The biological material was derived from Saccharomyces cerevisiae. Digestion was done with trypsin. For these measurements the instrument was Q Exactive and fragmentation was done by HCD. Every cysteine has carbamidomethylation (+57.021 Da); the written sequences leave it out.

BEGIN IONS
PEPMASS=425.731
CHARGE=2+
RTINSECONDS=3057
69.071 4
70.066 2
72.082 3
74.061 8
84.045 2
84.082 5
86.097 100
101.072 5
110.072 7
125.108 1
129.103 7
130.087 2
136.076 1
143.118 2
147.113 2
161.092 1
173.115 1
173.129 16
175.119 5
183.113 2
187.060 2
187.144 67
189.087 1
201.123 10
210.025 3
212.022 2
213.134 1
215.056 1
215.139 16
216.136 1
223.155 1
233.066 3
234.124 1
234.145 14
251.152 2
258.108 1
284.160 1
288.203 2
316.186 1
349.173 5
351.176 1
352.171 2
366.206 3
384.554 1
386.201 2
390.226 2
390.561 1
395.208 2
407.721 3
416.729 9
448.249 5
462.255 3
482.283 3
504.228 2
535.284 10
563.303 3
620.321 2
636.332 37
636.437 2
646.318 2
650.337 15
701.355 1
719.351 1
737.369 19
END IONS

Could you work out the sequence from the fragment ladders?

Since the precursor at m/z 425.731 has charge 2+, its neutral mass is 849.447 Da.

y series, C-terminal end first, starting from the mass of water plus a proton (19.018):
y1 147.113: +128.095 = K
y2 234.145: +87.032 = S
y3 349.173: +115.028 = maybe D
y4 462.255: +113.082 = L/I
y5 563.303: +101.048 = T
y6 650.337: +87.034 = S
y7 737.369: +87.032 = S
Delta (MH+ - last y): 113.09 = L/I

That gives LSSTL[115.028]SK; these steps do not settle the rest. Leu and Ile weigh the same, so both are written L.

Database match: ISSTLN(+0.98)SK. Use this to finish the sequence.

- N(+0.98): calculated 115.027, observed 115.028
Its calculated mass is 849.444 Da, and the precursor gives 849.447.

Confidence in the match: 0.99
Annotation: y1 147.11, y2 234.15, y3 349.17, y4 462.26, y5 563.30, y6 650.34, y7 737.37, b2 201.12, y1-H2O 129.10, y1-NH3 130.09, y2-H2O 216.14, b2-H2O 183.11, a2 173.13, precursor-H2O++ 416.73, ST-CO internal 161.09, TL-CO internal 187.14, ST internal 189.09, TL internal 215.14, imm. T 74.06, imm. K-NH3 84.08, imm. L/I 86.10